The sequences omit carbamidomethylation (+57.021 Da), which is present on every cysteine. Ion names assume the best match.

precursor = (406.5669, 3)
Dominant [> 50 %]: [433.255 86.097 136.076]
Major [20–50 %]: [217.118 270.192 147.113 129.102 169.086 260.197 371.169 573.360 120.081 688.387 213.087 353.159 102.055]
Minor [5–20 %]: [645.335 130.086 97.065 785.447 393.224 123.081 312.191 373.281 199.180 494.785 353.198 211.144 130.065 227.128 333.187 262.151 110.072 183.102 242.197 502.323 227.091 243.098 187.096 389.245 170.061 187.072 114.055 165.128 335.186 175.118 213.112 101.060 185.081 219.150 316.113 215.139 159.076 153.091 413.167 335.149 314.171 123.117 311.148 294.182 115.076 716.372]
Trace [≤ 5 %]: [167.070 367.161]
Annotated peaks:
- 147.113: y1
- 260.197: y2
- 373.281: y3
- 502.323: y4
- 573.360: y5
- 688.387: y6
- 785.447: y7
- 393.224: y7²⁺
- 270.192: b2
- 433.255: b3
- 645.335: b5
- 716.372: b6
- 129.102: y1-H2O
- 130.086: y1-NH3
- 242.197: a2
- 159.076: internal DA-CO
- 187.072: internal DA
- 213.087: internal PD
- 314.171: internal AEI
- 316.113: internal DAE
- 413.167: internal PDAE
- 86.097: imm(L/I)
- 102.055: imm(E)
- 136.076: imm(Y)
Candidates, best first:
* RLYPDAEIIK [0.99]
Modified residues: none
Calculated mass: 1216.6816 Da
Precursor mass error: -2.2 ppm
Intensity explained: 58%
Backbone bonds with an ion: 8 of 9
Protein match: Histone-lysine N-methyltransferase NSD3 (NSD3, Q9BZ95)
Protein positions: 1142-1151
Protein's organism: Homo sapiens
Order not shown by the fragments: R1-L2

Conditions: The origin of the sample is Homo sapiens. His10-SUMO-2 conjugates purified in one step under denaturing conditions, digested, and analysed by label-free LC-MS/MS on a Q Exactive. Conditions of this sample: strain: U2OS; treatment: hydroxyurea; time: 2 h; extract: His10-SUMO-2 conjugate purification (denaturing). Digested with trypsin. Fragmentation technique: HCD.